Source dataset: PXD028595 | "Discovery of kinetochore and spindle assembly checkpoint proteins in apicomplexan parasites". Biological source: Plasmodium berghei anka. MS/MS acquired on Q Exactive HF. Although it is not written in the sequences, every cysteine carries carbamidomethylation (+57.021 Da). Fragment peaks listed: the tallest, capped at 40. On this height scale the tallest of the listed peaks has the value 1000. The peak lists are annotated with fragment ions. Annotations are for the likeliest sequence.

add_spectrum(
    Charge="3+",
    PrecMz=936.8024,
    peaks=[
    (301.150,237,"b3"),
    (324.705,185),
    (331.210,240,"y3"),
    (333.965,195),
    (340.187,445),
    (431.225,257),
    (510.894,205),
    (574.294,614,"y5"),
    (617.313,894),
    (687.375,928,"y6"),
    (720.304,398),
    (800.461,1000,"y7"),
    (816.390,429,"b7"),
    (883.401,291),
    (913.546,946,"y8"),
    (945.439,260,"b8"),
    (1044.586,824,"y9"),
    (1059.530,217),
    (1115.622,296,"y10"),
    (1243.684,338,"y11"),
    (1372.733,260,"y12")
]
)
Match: VSNLCEIEIQSYEQAMLLINEGVR
Estimated probability: 99%
Modified residues: only the fixed ones | Molecular formula: C120H198N32O41S2 | Calculated monoisotopic mass: 2807.3834 Da | Precursor error: +0.7 ppm | Observed mass: 2807.385 Da